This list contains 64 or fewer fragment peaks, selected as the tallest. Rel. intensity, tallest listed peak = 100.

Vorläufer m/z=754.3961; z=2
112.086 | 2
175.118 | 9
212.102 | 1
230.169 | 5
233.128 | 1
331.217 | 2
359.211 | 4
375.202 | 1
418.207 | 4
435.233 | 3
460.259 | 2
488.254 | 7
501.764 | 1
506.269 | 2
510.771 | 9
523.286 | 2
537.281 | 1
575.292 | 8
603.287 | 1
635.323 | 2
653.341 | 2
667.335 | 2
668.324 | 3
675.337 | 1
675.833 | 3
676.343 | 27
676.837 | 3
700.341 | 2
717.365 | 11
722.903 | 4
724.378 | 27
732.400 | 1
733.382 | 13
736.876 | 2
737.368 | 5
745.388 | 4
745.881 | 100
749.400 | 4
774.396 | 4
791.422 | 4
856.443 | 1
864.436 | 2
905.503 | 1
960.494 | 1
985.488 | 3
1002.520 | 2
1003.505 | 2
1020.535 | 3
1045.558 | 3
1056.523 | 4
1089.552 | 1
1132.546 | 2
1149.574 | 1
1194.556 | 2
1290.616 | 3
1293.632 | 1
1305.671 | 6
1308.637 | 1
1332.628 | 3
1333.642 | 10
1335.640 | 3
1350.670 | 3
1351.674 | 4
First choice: (+229.16)-EEFRPNAPYR, very high
Error: -0.4 ppm
Share of listed intensity explained: 59%
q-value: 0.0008
Protein match: 4-aminobutyrate aminotransferase, mitochondrial (ABAT, A0ABI7WPM3)
Observed mass: 1506.778 Da
Peak assignments:
prec-17^2+	745.881
y6	717.365
y1	175.118
y8^2+	510.771
y9^2+	575.292
b2	488.254
intact tag	230.169
b4-17	774.396
prec-18^2+	745.388
b1	359.211
b4	791.422
b7-17	1056.523
y3-17	418.207
y8	1020.535
y3	435.233
b6-17	985.488
b9^2+	667.335
a1	331.217
b3	635.323
y9-17	1132.546
a2	460.259
y4	506.269
b6	1002.520
y8-17	1003.505
imm(R-17)	112.086
y6-17	700.341
int PN	212.102
b7^2+	537.281
y5-17	603.287
y9	1149.574
b6^2+	501.764
y7-17	856.443

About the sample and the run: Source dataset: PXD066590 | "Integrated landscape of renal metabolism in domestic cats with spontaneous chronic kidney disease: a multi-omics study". Organism(s): Felis catus. Sample details: material: kidney cortex. enzyme=trypsin. The peptides were measured on Orbitrap Fusion Lumos.